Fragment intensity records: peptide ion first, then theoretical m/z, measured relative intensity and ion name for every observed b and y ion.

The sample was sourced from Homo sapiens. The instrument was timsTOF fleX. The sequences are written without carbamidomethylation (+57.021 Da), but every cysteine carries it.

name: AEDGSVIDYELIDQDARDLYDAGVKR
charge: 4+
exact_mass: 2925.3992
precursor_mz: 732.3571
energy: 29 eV
mz_array: [303.21, 316.11, 459.30, 460.17, 518.77, 530.34, 559.24, 632.34, 645.37, 672.32, 753.89, 787.35, 808.43, 811.40, 867.94, 924.48, 950.41, 989.01, 1070.54, 1079.45, 1128.05, 1184.59, 1234.13]
intensity_array: [154, 478, 333, 504, 734, 675, 563, 563, 512, 675, 427, 555, 196, 376, 580, 316, 384, 555, 999, 239, 623, 768, 521]
label: ["y2", "b3", "y4", "b5", "y9²⁺", "y5", "b6", "y11²⁺", "y6", "b7", "y13²⁺", "b8", "y7", "y14²⁺", "y15²⁺", "y16²⁺", "b9", "y17²⁺", "y18²⁺", "b10", "y19²⁺", "y20²⁺", "y21²⁺"]

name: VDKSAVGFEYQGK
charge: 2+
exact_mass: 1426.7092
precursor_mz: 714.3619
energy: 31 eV
mz_array: [332.19, 495.26, 600.34, 624.30, 771.37, 804.43, 828.39, 927.46, 998.49, 1085.53, 1224.59]
intensity_array: [395, 173, 407, 413, 703, 314, 999, 833, 506, 389, 234]
label: ["y3", "y4", "b6", "y5", "y6", "b8", "y7", "y8", "y9", "y10", "b11"]

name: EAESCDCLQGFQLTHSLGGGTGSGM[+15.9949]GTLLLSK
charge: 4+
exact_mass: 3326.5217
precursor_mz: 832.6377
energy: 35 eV
mz_array: [347.23, 417.16, 439.75, 460.31, 468.27, 511.78, 540.29, 573.40, 619.33, 674.44, 692.22, 731.47, 776.41, 844.94, 852.25, 878.50, 935.52, 965.33, 1016.03, 1022.56, 1045.95, 1074.46, 1079.58, 1089.56, 1093.39, 1153.49, 1182.10, 1225.52, 1434.62]
intensity_array: [771, 632, 531, 923, 114, 683, 999, 771, 278, 594, 329, 430, 999, 392, 544, 619, 632, 114, 619, 443, 569, 759, 645, 228, 519, 607, 632, 417, 430]
label: ["y3", "b4", "y8²⁺", "y4", "y9²⁺", "y10²⁺", "y11²⁺", "y5", "y13²⁺", "y6", "b6", "y7", "y17²⁺", "y18²⁺", "b7", "y8", "y9", "b8", "y21²⁺", "y10", "b19²⁺", "b20²⁺", "y11", "y22²⁺", "b9", "b22²⁺", "y24²⁺", "b24²⁺", "b28²⁺"]

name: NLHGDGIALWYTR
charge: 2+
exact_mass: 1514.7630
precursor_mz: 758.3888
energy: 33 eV
mz_array: [365.19, 422.21, 439.23, 537.24, 625.31, 707.35, 738.39, 809.43, 891.47, 922.51, 979.54, 1077.55, 1094.56, 1151.58, 1240.61, 1288.64]
intensity_array: [699, 562, 912, 674, 699, 575, 362, 624, 999, 275, 237, 587, 150, 325, 275, 425]
label: ["b3", "b4", "y3", "b5", "y4", "b7", "y5", "y6", "b9", "y7", "y8", "b10", "y9", "y10", "b11", "y11"]

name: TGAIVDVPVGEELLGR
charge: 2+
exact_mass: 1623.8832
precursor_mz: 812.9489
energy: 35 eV
mz_array: [230.11, 232.14, 343.20, 345.22, 442.27, 458.31, 557.29, 587.35, 656.36, 716.39, 753.41, 773.42, 852.48, 872.48, 909.50, 969.54, 1038.55, 1068.60, 1167.59, 1183.63, 1280.67, 1282.70, 1393.76, 1395.78, 1450.78, 1466.82, 1523.84]
intensity_array: [13, 20, 274, 32, 105, 28, 379, 46, 600, 29, 29, 122, 56, 49, 10, 999, 25, 92, 13, 241, 14, 163, 5, 4, 4, 7, 3]
label: ["b3", "y2", "b4", "y3", "b5", "y4", "b6", "y5", "b7", "y6", "b8", "y7", "b9", "y8", "b10", "y9", "b11", "y10", "b12", "y11", "b13", "y12", "b14", "y13", "b15", "y14", "y15"]

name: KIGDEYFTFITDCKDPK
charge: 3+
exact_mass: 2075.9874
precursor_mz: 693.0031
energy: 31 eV
mz_array: [244.17, 414.23, 432.20, 487.29, 543.28, 607.81, 647.32, 706.34, 762.35, 832.39, 853.41, 863.39, 917.42, 918.41, 954.46, 974.95, 976.48, 1101.53, 1214.61, 1224.59, 1430.68]
intensity_array: [237, 209, 205, 261, 83, 304, 174, 308, 36, 194, 351, 245, 999, 344, 87, 170, 371, 138, 158, 83, 47]
label: ["y2", "b4", "y7²⁺", "y4", "b5", "b10²⁺", "y5", "b6", "y6", "y13²⁺", "b7", "y7", "b15²⁺", "y15²⁺", "b8", "y16²⁺", "y8", "b9", "b10", "y10", "b12"]

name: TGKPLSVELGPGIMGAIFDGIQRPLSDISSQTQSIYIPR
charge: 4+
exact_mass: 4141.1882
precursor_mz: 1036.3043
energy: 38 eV
mz_array: [489.27, 548.32, 625.36, 748.44, 811.45, 942.50, 977.54, 982.56, 1130.11, 1249.72, 1279.66, 1583.33]
intensity_array: [999, 637, 724, 125, 662, 562, 275, 712, 112, 887, 300, 837]
label: ["y8²⁺", "y4", "b13²⁺", "y6", "b17²⁺", "b19²⁺", "y8", "b10", "y20²⁺", "b13", "y11", "b31²⁺"]